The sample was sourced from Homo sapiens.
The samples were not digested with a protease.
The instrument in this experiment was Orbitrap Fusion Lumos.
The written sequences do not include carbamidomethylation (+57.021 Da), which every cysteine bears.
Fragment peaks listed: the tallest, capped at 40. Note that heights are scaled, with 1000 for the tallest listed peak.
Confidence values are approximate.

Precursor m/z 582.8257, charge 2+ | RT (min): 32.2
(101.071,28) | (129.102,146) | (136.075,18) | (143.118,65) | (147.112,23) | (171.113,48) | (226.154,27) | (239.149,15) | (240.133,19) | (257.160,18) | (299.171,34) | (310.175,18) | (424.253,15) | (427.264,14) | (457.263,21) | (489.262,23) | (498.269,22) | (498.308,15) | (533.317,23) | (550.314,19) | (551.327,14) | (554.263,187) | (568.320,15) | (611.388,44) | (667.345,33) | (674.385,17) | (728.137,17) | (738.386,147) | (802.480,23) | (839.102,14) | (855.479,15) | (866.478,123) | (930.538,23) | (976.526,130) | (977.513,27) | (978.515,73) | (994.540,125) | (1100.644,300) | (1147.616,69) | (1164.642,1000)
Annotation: imm Q 101.07 | y1-H2O 129.10 | imm Y 136.08 | a2 143.12 | y1 147.11 | b2 171.11 | b3 299.17 | y2 310.18 | b4 427.26 | y8-NH3++ 489.26 | b5 498.31 | y4 554.26 | b6 611.39 | y5 667.35 | y6-CH4SO 674.39 | y6 738.39 | y7-CH4SO 802.48 | b8 855.48 | y7 866.48 | y8-CH4SO 930.54 | y8-NH3 977.51 | y8 994.54 | prec 1164.64
Proposed sequence: AVQKAIPM[+15.9949]YK
Reliability: firm
Mods: oxidation on M8; Monoisotopic mass: 1163.6373 Da; Precursor mass error: -0.4 ppm; Intensity explained: 73%; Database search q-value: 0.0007; Observed mass: 1163.637 Da